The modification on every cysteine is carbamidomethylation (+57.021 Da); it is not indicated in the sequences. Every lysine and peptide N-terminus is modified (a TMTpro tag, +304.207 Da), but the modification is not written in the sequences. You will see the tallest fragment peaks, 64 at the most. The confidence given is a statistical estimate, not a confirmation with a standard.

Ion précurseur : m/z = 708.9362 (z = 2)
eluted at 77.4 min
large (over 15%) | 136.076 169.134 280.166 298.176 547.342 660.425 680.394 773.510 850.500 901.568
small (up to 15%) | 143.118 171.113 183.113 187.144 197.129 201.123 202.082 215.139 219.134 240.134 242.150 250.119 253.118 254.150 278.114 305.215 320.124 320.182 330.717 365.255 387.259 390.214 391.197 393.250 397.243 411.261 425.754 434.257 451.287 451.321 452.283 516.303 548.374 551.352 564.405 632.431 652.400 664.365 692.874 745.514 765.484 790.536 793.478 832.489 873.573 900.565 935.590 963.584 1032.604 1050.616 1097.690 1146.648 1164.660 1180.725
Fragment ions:
y2	219.134
y3	320.182
y5	516.303
b1	434.257
b2	547.342
b3	660.425
b4	773.510
b5	901.568
b7	1097.690
y2-H2O	201.123
b8-H2O	1180.725
a3	632.431
a4	745.514
a5	873.573
PV-CO internal	169.134
TI-CO internal	187.144
PV internal	197.129
TI internal	215.139
LQ internal	242.150
PVT-H2O internal	280.166
PVT internal	298.176
PVTI internal	411.261
LLQP internal	452.283
whole tag	305.215
Peptide: ELLLQPVTIS (prob. 99%)
Modified residues: only the fixed ones; Elemental formula: C59[13C]7H114N12[15N]2O19; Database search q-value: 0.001; Measured neutral mass: 1415.858 Da; Termini: one end was not made by the enzyme; Residues the ladder does not order: P6-V7, I9-S10

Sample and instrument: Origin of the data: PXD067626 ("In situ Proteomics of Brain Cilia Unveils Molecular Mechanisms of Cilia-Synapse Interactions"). This sample is of Mus musculus origin. Sample details: extract: streptavidin-enriched biotinylated proteins; fraction: fraction 6. Proteins were cut into peptides with trypsin. Method used for fragmentation: HCD.